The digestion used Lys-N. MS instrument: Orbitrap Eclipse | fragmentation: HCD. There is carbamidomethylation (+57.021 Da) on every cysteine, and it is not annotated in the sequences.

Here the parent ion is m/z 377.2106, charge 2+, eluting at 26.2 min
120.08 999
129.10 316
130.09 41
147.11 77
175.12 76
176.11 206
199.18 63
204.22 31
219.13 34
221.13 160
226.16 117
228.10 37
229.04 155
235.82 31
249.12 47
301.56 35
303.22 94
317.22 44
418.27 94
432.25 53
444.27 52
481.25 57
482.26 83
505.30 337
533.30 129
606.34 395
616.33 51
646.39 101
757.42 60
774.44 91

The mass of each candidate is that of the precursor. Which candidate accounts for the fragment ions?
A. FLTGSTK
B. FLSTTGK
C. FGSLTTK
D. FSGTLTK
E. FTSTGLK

E, peptide FTSTGLK. Totals of matched b and y ions: 2 for A, 2 for B, 2 for C, 2 for D and 6 for E.

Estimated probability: 0.98
Assignments: 147.11 (y1 +K), 317.22 (y3 +GL), 418.27 (y4 +T), 505.30 (y5 +S), 606.34 (y6 +T), 249.12 (b2 +FT), 129.10 (y1-18), 130.09 (y1-17), 221.13 (a2), 120.08 (imm. F)